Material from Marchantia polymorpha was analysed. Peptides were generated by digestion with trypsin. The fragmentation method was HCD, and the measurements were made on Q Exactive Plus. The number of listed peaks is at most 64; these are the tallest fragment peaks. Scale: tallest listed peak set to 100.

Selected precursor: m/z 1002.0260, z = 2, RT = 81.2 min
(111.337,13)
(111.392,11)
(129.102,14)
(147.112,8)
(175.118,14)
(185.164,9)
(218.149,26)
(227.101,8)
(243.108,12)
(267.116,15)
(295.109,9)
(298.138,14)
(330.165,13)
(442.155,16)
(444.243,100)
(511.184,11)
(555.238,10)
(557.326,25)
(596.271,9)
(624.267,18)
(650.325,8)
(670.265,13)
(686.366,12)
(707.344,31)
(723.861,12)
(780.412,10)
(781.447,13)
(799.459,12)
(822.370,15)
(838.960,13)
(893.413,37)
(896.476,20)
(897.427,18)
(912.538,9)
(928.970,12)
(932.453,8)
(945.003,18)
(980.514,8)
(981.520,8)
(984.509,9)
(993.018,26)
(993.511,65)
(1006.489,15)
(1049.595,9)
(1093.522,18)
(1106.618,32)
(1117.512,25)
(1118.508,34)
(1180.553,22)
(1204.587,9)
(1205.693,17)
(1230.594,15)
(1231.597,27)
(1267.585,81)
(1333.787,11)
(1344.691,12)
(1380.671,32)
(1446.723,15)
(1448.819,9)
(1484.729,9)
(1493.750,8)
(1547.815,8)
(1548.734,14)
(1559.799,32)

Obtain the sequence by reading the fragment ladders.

Precursor neutral mass is 2002.037 Da (m/z 1002.0260, charge state 2+).

y series (read from the C-terminus; start 19.018, water plus a proton):
y1 147.112: +128.094 = K
y2 218.149: +71.037 = A
y4 444.243: +226.094 = possibly E + P (order not shown)
y5 557.326: +113.083 = L/I
y6 686.366: +129.040 = E
y7 799.459: +113.093 = L/I
y8 912.538: +113.079 = L/I
y9 1049.595: +137.057 = H
y10 1106.618: +57.023 = G
y11 1205.693: +99.075 = V
y12 1333.787: +128.094 = K
y13 1448.819: +115.032 = D
How far from the last y ion to MH+? 554.23 = an open gap

Starting from a proton (1.007), the b series reads from the N-terminus:
b ion 442.155: +441.148 = an open gap
b ion 555.238: +113.083 = L/I
b ion 670.265: +115.027 = D
b ion 897.427: +227.162 = possibly K + V (order not shown)
b ion 1204.587: +307.160 = an open gap
b ion 1446.723: +242.136 = possibly E + L/I, or K + N (order not shown)
b ion 1559.799: +113.076 = L/I

These steps get as far as [441.148]LDKVGHLLEL[226.094]AK, leaving the gaps open. L stands for leucine or isoleucine, which have the same mass.

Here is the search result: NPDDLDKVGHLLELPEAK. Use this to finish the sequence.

441.148 Da is NPDD, whose residues add up to 441.150.
226.094 Da is PE, whose residues add up to 226.095.
The whole peptide comes to 2002.037 Da, against 2002.037 measured.

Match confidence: firm
Identified fragments: y4 (444.24), p-NH3++ (993.51), b14 (1559.80), y10 (1106.62), y2 (218.15), p-H2O++ (993.02), y5 (557.33), y16++ (896.48), y17++ (945.00), b8 (897.43), y11 (1205.69), b4 (442.16), b13 (1446.72), y1-H2O (129.10), int. PEA (298.14), b6 (670.27), y15++ (838.96), y3-NH3 (330.17), y14++ (781.45), y6 (686.37), b13++ (723.86), b17++ (928.97), y7 (799.46), y12 (1333.79), b5 (555.24), b14++ (780.41), b11 (1204.59), y13 (1448.82), y9 (1049.60), y8 (912.54), int. PE (227.10), y1 (147.11)